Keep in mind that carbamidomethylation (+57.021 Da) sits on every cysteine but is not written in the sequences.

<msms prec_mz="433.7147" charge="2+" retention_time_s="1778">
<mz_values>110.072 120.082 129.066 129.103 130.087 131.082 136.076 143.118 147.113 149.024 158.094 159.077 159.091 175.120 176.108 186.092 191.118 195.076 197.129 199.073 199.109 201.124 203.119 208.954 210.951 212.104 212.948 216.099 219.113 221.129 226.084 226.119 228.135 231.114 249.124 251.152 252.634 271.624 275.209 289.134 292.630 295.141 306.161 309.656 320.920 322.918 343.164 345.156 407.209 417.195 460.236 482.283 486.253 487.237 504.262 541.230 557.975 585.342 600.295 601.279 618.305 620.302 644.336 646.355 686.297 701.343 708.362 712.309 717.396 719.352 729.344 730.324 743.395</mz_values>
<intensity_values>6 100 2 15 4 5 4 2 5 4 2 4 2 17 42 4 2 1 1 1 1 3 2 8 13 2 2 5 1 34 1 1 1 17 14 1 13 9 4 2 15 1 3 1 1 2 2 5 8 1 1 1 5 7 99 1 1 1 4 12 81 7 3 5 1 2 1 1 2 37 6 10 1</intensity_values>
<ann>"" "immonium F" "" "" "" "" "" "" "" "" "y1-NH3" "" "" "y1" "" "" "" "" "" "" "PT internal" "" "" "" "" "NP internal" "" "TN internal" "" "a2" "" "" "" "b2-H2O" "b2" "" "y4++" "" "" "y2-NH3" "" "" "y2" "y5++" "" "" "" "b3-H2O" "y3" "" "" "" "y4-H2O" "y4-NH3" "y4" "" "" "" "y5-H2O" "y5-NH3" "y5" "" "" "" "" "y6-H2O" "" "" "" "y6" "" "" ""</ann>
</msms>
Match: FTNPTMR (0.99)
Modifications: none | Molecular formula: C37H59N11O11S | Calculated monoisotopic mass: 865.4116 Da | Matched intensity: 68% | Cleavages seen: 6 of 6 | Taxon: Homo sapiens | Precursor neutral mass: 865.415 Da

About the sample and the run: Derived from Homo sapiens. Fragmentation: HCD.